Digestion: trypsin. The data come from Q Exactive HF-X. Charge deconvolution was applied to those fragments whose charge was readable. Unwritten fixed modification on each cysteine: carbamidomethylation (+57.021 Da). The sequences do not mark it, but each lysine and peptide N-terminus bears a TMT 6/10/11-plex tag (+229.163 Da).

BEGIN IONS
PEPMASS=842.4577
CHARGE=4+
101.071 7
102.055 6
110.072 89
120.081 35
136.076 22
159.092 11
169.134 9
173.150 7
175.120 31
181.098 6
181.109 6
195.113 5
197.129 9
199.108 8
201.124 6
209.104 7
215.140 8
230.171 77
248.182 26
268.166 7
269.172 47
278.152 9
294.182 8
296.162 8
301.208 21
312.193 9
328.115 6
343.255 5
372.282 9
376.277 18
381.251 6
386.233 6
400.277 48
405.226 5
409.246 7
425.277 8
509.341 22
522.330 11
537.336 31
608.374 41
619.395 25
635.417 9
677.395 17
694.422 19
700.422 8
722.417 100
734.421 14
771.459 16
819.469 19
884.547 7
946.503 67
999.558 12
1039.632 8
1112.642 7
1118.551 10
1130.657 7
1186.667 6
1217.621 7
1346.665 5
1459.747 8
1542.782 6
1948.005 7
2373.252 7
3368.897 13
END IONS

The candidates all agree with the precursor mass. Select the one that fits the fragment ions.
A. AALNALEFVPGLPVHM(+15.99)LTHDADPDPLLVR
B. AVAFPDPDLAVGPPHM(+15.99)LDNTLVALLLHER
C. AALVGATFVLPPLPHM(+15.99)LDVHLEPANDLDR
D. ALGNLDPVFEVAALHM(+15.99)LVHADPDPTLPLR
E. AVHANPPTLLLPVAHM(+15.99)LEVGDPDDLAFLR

Answer: E

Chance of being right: 0.98
Peak identities: Imm-E 102.055, Imm-H 110.072, Imm-F 120.081, PV-CO internal 169.134, y1 175.120, PT-H2O internal 181.098, HA-CO internal 181.109, PP internal 195.113, PV internal 197.129, PT internal 199.108, HA internal 209.104, TL internal 215.140, cleaved tag 230.171, PVA internal 268.166, b3++ 269.172, PPT-H2O internal 278.152, PTL-H2O internal 294.182, PPT internal 296.162, b1 301.208, PTL internal 312.193, DPD internal 328.115, a2 372.282, LPVA internal 381.251, b2 400.277, PVAH internal 405.226, PPTL internal 409.246, PTLL internal 425.277, a3 509.341, PPTLL internal 522.330, b3 537.336, b4 608.374, y5 619.395, PPTLLL internal 635.417, a5 694.422, b5 722.417, y6 734.421, b6 819.469, y8 946.503, b8-H2O 999.558, b9-H2O 1112.642, y10 1118.551, b9 1130.657, y11 1217.621, y12 1346.665, y13 1459.747, y14-CH4SO 1542.782